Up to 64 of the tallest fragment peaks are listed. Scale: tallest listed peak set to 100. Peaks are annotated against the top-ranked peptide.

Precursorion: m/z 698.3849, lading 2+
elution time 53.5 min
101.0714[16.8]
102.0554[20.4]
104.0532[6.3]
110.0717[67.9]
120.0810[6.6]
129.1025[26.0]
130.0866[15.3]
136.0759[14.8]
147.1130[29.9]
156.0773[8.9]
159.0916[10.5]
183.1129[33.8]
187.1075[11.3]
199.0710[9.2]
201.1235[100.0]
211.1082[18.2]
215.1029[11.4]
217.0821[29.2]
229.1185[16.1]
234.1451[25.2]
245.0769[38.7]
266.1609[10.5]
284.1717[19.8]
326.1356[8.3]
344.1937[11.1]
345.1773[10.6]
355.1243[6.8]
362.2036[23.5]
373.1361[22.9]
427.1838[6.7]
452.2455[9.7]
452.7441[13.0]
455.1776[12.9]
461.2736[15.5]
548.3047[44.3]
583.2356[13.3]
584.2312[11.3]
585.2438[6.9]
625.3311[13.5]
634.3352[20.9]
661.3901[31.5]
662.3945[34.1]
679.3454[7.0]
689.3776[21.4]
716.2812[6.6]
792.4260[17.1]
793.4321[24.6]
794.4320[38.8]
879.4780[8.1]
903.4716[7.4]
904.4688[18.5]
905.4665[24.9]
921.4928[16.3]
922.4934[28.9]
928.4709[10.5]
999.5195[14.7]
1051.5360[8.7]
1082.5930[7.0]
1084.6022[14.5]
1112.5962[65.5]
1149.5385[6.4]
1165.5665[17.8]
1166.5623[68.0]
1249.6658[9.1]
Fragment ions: 147.1130 (y1 +K), 284.1717 (y2 +H), 1082.5930 (y9), 215.1029 (b2 +DV), 928.4709 (b8), 999.5195 (b9 +A), 1112.5962 (b10 +L), 1249.6658 (b11 +H), 625.3311 (b11++), 129.1025 (y1-H2O), 130.0866 (y1-NH3), 266.1609 (y2-H2O), 187.1075 (a2), 1084.6022 (a10), 689.3776 (precursor-H2O++), 102.0554 (E immonium), 110.0717 (H immonium)
Assignment: DVVSERLEALHK, probability 0.99
PTMs: none; Elemental formula: C60H102N18O20; Theoretical neutral mass: 1394.7518 Da; Precursor error: +2.5 ppm; Cleavages seen: 6 of 11; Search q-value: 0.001; Order not shown by the fragments: D1-V2, S4-E8
Likely co-fragmented peptide: EVDEQMLSVQSK (2+), giving 229.1185 (b2), 234.1451 (y2), 362.2036 (y3), 461.2736 (y4), 548.3047 (y5), 661.3901 (y6), 792.4260 (y7)

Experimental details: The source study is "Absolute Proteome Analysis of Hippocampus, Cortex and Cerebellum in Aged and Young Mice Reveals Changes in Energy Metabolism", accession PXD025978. The sample was obtained from Mus musculus. Label-free total protein approach proteomics comparing young (1 month) and aged (22 month) mouse brains. Hippocampus, frontal cortex and cerebellum from five animals per age group were analysed to assess age-related changes in energy metabolism and neurotransmission proteins. Sample conditions: strain: C57BL/10J; extract: SDS lysate, MED FASP LysC and trypsin digest. Peptides were produced with trypsin as the protease. Run on Q Exactive HF, fragmented with HCD.